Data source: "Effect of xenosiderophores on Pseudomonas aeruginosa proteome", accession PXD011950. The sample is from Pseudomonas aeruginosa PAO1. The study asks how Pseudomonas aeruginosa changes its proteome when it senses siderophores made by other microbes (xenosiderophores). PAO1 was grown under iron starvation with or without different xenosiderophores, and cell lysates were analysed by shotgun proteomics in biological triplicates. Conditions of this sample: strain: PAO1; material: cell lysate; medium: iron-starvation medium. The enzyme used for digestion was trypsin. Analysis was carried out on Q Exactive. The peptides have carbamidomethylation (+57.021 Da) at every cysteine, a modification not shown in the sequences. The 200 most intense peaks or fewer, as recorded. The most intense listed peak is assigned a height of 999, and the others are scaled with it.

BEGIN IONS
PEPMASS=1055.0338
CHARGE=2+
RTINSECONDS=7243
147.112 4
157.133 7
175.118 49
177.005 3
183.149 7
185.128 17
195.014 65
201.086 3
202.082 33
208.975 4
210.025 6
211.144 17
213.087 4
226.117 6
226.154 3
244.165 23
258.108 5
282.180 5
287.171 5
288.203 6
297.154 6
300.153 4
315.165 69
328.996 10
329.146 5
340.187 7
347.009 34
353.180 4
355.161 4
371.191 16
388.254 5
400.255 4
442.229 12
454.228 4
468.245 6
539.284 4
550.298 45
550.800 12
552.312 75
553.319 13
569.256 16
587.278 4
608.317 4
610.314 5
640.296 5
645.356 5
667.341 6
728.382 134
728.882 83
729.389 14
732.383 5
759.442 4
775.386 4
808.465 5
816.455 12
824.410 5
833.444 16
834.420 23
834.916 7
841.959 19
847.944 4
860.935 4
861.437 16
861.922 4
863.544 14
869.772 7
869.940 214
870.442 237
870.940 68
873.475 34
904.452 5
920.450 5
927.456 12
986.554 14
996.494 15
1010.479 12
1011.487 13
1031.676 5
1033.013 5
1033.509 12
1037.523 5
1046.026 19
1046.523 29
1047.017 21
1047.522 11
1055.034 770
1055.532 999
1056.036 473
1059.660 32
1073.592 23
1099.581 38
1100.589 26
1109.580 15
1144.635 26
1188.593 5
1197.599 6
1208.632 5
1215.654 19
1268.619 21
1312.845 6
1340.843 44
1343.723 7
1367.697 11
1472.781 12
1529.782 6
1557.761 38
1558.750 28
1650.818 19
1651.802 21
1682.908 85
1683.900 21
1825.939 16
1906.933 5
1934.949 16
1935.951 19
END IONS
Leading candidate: ALADAPDAVADLYRDTYLR
ID confidence: 98%
Next best: none found
Calculated monoisotopic mass: 2108.0538 Da
Error: -0.4 ppm
Explained intensity: 78%
Backbone bonds with an ion: 12 of 18
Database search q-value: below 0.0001
From protein: Probable short chain dehydrogenase (PA3330, Q9HYR5)
Organism: Pseudomonas aeruginosa
Observed mass: 2108.053 Da
Residues whose order the peaks leave open: A1-L2, A8-V9, A10-D11, L12-R14, T16-Y17
Fragment matches:
m/z 157.133: a2
m/z 175.118: y1
m/z 185.128: b2
m/z 213.087: PD internal
m/z 258.108: ADA internal
m/z 288.203: y2
m/z 300.153: LAD internal
m/z 353.180: b4-18
m/z 355.161: ADAP internal
m/z 371.191: b4
m/z 442.229: b5
m/z 454.228: PDAVA internal
m/z 539.284: b6
m/z 552.312: y4
m/z 553.319: y4 M+1
m/z 569.256: PDAVAD internal
m/z 667.341: y5
m/z 728.382: y12^2
m/z 728.882: y12^2 M+1
m/z 729.389: y12^2 M+2
m/z 824.410: b9
m/z 834.420: y14^2
m/z 834.916: y14^2 M+1
m/z 860.935: y15-18^2
m/z 869.940: y15^2
m/z 870.442: y15^2 M+1
m/z 870.940: y15^2 M+2
m/z 927.456: y16^2
m/z 1010.479: b11
m/z 1011.487: b11 M+1
m/z 1046.026: precursor-18^2
m/z 1046.523: precursor-17^2
m/z 1047.017: precursor-17^2 M+1
m/z 1047.522: precursor-17^2 M+2
m/z 1055.034: precursor^2
m/z 1055.532: precursor^2 M+1
m/z 1056.036: precursor^2 M+2
m/z 1099.581: y8
m/z 1100.589: y8 M+1
m/z 1197.599: y9-17
m/z 1268.619: b13-18
m/z 1367.697: y11-17
m/z 1557.761: b15
m/z 1650.818: y14-17
m/z 1906.933: y17-18
m/z 1934.949: b18
m/z 1935.951: b18 M+1
Further peaks fit a co-eluting peptide: LLRGPALAAPVPLAPQASAYVIYTSGSTGVPK, charge 3, m/z 1055.93; its peaks: y1 147.112, y2 244.165, y4 400.255, y7 645.356, y8 732.383, b9 863.544, y10 996.494, b11 1059.660, y11 1109.580, b14 1340.843, y15 1529.782, y18 1825.939